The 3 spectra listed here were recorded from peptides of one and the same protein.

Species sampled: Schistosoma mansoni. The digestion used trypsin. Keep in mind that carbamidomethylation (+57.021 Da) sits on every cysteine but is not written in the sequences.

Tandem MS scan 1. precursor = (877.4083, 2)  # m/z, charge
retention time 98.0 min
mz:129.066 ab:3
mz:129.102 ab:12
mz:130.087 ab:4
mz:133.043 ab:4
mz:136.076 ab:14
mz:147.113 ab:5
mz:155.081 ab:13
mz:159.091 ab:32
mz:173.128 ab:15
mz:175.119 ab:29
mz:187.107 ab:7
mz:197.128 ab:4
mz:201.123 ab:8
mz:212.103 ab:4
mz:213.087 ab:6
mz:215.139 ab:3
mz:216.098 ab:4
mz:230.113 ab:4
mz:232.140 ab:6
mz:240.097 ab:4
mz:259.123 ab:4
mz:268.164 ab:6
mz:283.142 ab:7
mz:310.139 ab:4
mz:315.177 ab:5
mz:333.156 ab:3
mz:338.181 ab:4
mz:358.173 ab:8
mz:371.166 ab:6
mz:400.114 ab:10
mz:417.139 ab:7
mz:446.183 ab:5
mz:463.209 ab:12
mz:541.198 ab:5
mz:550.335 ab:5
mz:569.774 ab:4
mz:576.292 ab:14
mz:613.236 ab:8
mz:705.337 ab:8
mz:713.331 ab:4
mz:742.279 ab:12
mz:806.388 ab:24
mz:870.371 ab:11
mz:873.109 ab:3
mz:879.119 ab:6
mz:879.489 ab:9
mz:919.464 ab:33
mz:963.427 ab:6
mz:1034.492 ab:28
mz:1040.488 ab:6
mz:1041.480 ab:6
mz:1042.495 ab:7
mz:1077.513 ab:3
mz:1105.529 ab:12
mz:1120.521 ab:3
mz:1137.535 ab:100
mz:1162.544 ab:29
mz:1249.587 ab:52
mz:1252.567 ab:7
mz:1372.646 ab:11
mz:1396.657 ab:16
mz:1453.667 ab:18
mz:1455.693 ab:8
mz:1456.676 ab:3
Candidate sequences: {"ATQGFSGADLTEICQR": 0.99}
Annotation: 1249.587 = y11, 919.464 = y7, 175.119 = y1, 1162.544 = y10, 1034.492 = y8, 806.388 = y6, 1453.667 = y13, 1396.657 = y12, 576.292 = y4, 155.081 = b2-H2O, 1105.529 = y9, 463.209 = y3, 358.173 = b4, 705.337 = y5, 283.142 = b3-H2O, 446.183 = y3-NH3, 212.103 = int TQ-H2O, 230.113 = int TQ, 133.043 = imm. C(cam), 216.098 = int SGA, 197.128 = int LT-H2O, 129.066 = int GA, 215.139 = int LT, 333.156 = int QGF

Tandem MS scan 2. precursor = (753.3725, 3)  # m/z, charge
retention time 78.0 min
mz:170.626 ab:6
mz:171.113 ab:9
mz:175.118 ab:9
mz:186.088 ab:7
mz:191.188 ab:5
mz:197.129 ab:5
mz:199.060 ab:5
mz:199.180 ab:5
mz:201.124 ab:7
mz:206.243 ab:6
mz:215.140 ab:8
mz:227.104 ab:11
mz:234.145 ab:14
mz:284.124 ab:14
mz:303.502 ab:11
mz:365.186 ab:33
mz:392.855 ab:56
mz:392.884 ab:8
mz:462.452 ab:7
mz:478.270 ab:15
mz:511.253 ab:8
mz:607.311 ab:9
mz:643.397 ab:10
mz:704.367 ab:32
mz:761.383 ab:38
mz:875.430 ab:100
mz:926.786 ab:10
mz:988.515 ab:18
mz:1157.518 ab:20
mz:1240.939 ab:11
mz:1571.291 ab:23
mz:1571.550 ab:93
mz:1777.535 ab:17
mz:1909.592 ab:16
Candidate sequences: {"AVANESGSFFFLINGPEIMSK": 0.90}
Annotation: 875.430 = y8, 761.383 = y7, 365.186 = y3, 704.367 = y6, 1157.518 = b11, 988.515 = y9, 478.270 = y4, 284.124 = int GPE, 234.145 = y2, 227.104 = int PE, 171.113 = b2, 607.311 = y5, 186.088 = int AN

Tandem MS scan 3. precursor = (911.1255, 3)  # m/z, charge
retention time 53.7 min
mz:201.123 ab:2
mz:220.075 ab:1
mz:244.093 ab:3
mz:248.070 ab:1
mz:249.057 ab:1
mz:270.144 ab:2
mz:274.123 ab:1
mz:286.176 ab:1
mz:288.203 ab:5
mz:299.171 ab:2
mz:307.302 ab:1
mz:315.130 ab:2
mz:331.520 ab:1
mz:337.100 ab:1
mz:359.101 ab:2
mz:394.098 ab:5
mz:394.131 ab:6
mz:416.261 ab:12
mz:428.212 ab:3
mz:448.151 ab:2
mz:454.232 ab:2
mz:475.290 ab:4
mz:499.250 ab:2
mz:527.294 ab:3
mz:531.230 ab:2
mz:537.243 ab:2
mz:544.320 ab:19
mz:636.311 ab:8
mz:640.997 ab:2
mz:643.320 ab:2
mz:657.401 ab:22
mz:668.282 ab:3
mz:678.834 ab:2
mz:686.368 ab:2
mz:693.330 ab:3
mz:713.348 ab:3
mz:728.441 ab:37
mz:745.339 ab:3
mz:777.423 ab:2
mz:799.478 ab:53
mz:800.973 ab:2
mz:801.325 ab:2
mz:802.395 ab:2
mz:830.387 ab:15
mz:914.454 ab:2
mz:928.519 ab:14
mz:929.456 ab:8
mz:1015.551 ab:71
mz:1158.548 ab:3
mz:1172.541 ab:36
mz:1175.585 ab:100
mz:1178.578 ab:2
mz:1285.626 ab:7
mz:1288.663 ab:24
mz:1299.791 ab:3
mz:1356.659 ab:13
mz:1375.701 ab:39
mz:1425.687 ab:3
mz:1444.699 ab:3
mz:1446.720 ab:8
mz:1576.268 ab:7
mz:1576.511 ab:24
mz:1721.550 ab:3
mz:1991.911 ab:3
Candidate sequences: {"IANEAHGHVGADLASLCSEAALQQIR": 0.99}
Annotation: 1175.585 = y10, 1015.551 = y9, 799.478 = y7, 1375.701 = y12, 728.441 = y6, 1172.541 = b12, 1288.663 = y11, 657.401 = y5, 544.320 = y4, 830.387 = b8, 928.519 = y8, 1356.659 = b14, 416.261 = y3, 1446.720 = y13, 929.456 = b9, 636.311 = b6, 1285.626 = b13, 288.203 = y2, 1425.687 = b15-H2O, 1158.548 = b23²⁺, 244.093 = int NE, 693.330 = b7, 527.294 = y4-NH3, 713.348 = b15-H2O²⁺, 428.212 = b4, 802.395 = a8, 299.171 = b3, 499.250 = b5, 643.320 = b13²⁺, 678.834 = b14²⁺, 315.130 = int ANE, 201.123 = int SL, 448.151 = int CSEA, 220.075 = int CS-CO, 248.070 = int CS, 274.123 = int LC

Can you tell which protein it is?
vesicle-fusing ATPase (G4M0P7).

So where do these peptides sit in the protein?
AVANESGSFFFLINGPEIMSK (254-274), IANEAHGHVGADLASLCSEAALQQIR (396-421), ATQGFSGADLTEICQR (675-690).

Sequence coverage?
63 of the 803 residues, or 8%.